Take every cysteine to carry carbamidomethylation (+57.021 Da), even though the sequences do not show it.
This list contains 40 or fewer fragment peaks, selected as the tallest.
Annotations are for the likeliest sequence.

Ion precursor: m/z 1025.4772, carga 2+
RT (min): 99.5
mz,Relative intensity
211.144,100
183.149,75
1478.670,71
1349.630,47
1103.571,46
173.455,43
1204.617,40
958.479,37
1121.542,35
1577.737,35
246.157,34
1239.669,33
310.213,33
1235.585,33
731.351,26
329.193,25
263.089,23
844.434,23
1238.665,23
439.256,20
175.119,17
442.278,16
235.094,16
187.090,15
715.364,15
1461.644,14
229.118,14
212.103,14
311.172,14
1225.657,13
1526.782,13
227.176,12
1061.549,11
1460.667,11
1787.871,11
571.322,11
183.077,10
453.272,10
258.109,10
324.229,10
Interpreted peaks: y_1+ +R 175.12, y_3+ +GP 329.19, y_4+ +L 442.28, y_5+ +E 571.32, y_6+ +C 731.35, y_7+ +L 844.43, y_8+ +N 958.48, y_9+ +Y 1121.54, y_10+ +N 1235.59, y_11+ +N 1349.63, y_12+ +E 1478.67, y_13+ +V 1577.74, y_15+ +PL 1787.87, b_2+ +MM 263.09, y_12-H2O+ 1460.67, b_12-H2O+ 1461.64, a_2+ 235.09, PL-CO internal 183.15, PL internal 211.14, VE internal 229.12, PLV internal 310.21, PLVE internal 439.26
Peptide call: MMPLVENNYNLCELGPR (prob. 90%)
PTMs: only the fixed ones
Formula: C87H140N24O27S3
Error: -4.1 ppm
Explained intensity: 65%
Backbone bonds with an ion: 13 of 16
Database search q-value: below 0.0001
From protein: Uncharacterized protein (HMPREF0397_1326, D5RDP1)
Neutral mass: 2048.940 Da

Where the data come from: The sample was prepared from Fusobacterium nucleatum subsp. nucleatum ATCC 23726. Conditions of this sample: strain: ATCC 23726; material: cells; genome: NZ_CP028109.1. Proteins were digested with trypsin. Run on Orbitrap Fusion, fragmented with HCD.